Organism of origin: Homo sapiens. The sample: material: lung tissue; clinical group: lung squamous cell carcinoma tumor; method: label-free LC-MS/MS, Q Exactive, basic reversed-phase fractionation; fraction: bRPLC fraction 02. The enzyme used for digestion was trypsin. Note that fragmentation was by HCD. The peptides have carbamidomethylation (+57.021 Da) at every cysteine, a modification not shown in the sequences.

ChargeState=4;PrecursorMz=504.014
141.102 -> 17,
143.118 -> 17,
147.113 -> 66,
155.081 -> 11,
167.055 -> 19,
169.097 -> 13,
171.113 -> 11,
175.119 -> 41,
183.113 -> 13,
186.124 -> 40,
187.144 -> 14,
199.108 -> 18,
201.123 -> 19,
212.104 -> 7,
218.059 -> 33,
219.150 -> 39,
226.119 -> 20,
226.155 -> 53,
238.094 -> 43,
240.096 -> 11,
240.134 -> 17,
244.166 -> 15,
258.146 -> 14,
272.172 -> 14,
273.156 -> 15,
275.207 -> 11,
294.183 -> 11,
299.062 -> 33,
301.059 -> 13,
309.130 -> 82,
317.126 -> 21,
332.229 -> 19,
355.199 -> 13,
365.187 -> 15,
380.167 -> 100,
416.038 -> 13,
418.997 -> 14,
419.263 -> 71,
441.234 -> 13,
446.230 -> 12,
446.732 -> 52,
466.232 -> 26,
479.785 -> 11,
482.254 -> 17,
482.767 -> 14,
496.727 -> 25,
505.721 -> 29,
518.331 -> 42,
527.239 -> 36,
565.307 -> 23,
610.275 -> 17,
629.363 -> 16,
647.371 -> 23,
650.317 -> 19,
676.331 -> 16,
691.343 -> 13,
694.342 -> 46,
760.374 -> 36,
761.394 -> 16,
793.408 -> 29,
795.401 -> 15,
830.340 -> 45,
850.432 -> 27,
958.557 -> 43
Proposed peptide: [+43.0058]-GHAAFTSDPKPTIEVSGKK
Match confidence: 0.99
PTMs: carbamylation on the N-terminus
Calculated mass: 2012.0327 Da
Backbone bonds with an ion: 12 of 18
Species: Homo sapiens
Assignments:
- y1, 147.113
- b2, 238.094
- int SGK, 273.156
- y2, 275.207
- b3, 309.130
- y3, 332.229
- b4, 380.167
- y4, 419.263
- int PTIE, 441.234
- y9^2, 479.785
- y5, 518.331
- b5, 527.239
- b6-H2O, 610.275
- y6-H2O, 629.363
- y6, 647.371
- b8, 830.340
- y9, 958.557